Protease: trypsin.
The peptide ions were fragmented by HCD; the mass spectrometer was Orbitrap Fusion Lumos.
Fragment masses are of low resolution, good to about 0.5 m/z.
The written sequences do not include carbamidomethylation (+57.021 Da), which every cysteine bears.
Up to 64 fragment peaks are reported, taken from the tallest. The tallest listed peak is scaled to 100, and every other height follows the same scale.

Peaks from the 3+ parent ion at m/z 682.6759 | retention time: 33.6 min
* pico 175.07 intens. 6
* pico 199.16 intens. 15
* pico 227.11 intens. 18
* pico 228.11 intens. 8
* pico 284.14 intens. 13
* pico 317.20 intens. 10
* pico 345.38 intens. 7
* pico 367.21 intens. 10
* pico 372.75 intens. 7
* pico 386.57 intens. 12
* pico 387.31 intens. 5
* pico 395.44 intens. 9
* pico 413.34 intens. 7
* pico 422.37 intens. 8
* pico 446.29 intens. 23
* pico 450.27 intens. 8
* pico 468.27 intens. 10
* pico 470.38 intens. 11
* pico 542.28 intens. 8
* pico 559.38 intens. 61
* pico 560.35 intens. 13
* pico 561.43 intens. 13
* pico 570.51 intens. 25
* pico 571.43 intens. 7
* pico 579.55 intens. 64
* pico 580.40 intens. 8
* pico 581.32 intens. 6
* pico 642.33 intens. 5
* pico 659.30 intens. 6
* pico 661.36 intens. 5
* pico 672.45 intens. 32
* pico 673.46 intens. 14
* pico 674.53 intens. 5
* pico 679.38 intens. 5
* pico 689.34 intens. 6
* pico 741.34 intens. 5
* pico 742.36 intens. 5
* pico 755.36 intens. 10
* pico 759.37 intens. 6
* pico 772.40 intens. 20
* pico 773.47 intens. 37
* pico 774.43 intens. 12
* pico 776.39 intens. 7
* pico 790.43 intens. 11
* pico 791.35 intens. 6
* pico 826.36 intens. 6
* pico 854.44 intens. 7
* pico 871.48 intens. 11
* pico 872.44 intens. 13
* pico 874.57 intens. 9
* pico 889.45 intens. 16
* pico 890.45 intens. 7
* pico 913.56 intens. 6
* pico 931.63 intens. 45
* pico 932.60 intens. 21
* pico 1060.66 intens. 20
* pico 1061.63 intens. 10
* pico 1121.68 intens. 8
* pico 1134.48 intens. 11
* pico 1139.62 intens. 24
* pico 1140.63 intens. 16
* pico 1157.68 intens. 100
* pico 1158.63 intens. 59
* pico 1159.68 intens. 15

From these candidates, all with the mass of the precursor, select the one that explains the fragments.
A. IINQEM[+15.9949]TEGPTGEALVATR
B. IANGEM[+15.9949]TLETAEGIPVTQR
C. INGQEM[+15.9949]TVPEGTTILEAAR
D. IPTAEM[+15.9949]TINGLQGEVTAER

INGQEM[+15.9949]TVPEGTTILEAAR, candidate C. b and y ion matches: 5 for A, 4 for B, 19 for C and 4 for D.

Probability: 99%
Interpreted peaks: 175.07 (y1), 317.20 (y3), 446.29 (y4), 559.38 (y5), 672.45 (y6), 773.47 (y7), 387.31 (y7++), 874.57 (y8), 931.63 (y9), 1060.66 (y10), 1157.68 (y11), 579.55 (y11++), 413.34 (b4), 542.28 (b5), 689.34 (b6), 790.43 (b7), 889.45 (b8), 913.56 (y9-H2O), 1139.62 (y11-H2O), 570.51 (y11-H2O++), 772.40 (b7-H2O), 871.48 (b8-H2O), 661.36 (a6), 872.44 (b8-NH3 or y16-H2O++), 560.35 (y5 isotope), 673.46 (y6 isotope), 774.43 (y7 isotope), 791.35 (b7 isotope), 890.45 (b8 isotope), 932.60 (y9 isotope), 1061.63 (y10 isotope), 1140.63 (y11-H2O isotope), 1158.63 (y11 isotope)